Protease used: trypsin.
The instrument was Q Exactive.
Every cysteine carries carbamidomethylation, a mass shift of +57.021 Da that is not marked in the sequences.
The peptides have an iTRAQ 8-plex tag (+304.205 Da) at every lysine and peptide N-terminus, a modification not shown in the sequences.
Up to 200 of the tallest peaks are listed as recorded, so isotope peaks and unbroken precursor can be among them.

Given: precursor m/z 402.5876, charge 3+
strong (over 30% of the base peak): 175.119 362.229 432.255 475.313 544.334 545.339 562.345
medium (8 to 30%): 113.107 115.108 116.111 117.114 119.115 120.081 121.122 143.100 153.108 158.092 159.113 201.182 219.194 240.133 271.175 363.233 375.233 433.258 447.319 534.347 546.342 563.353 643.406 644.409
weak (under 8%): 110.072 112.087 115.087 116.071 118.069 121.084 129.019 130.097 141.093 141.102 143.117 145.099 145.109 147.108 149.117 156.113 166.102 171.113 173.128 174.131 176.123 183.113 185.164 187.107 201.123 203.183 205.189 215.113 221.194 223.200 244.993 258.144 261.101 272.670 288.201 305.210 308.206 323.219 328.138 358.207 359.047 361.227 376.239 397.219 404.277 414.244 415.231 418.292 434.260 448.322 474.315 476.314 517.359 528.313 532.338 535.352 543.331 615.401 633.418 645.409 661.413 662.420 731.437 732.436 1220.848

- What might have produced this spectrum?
  GLSVIGSLR
Confidence: very strong, 99%

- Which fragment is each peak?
  112.087 imm R-NH3
113.107 reporter ion
115.108 reporter ion
116.111 reporter ion
117.114 reporter ion
119.115 reporter ion
121.122 reporter ion
143.117 internal-IG-CO
158.092 y1-NH3
159.113 internal-SV-CO
171.113 internal-IG
173.128 internal-LS-CO
175.119 y1
176.123 y1 13C
183.113 internal-LS-H2O
187.107 internal-SV
201.123 internal-LS
240.133 internal-IGS-H2O
258.144 internal-IGS
271.175 y2-NH3
288.201 y2
305.210 intact tag
358.207 y3-NH3
362.229 b1
363.233 b1 13C
375.233 y3
376.239 y3 13C
414.244 y4-H2O
415.231 y4-NH3
432.255 y4
433.258 y4 13C
434.260 y4 13C2
447.319 a2
448.322 a2 13C
475.313 b2
476.314 b2 13C
528.313 y5-NH3
534.347 a3
535.352 a3 13C
544.334 b3-H2O
545.339 y5
546.342 y5 13C
562.345 b3
563.353 b3 13C
633.418 a4
643.406 b4-H2O
644.409 y6
645.409 y6 13C
661.413 b4
662.420 b4 13C
731.437 y7
732.436 y7 13C